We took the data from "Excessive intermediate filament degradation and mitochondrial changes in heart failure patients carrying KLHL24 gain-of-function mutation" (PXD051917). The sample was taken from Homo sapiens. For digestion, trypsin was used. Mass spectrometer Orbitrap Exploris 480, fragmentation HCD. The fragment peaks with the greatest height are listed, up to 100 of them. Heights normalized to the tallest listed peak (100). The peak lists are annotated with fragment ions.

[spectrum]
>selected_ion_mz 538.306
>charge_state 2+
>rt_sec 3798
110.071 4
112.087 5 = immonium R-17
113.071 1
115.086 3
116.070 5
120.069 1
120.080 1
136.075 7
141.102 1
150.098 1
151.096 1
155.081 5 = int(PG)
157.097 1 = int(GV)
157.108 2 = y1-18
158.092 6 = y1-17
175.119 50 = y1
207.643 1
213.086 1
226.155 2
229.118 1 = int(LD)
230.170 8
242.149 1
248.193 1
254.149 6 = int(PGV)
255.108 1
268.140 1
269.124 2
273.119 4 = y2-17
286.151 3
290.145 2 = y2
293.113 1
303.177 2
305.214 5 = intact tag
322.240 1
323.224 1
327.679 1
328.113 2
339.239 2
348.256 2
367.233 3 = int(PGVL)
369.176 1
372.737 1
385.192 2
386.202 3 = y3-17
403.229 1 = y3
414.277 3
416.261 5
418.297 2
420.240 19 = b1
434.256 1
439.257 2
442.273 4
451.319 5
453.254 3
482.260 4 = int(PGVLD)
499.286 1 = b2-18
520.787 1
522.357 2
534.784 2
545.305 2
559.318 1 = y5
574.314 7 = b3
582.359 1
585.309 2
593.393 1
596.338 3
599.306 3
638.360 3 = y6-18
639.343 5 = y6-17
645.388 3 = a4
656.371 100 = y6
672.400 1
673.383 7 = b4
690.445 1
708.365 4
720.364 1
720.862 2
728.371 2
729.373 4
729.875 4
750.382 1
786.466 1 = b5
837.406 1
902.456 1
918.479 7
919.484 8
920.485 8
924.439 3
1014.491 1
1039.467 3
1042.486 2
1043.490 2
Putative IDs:
1. [TMTpro]-DPGVLDR (99%)
Modified residues: a TMTpro tag on the N-terminus | Elemental formula: C40[13C]7H79N11[15N]2O15 | Monoisotopic mass: 1074.5994 Da | Explained intensity: 60% | Cleavages seen: 6 of 6 | Protein's organism: Homo sapiens
Probably mixed in: [TMTpro]-IRDSEYEIQR [z=3] - y2 303.177, y3 416.261, y4 545.305, y5 708.365, y6 837.406, y7 924.439, y8 1039.467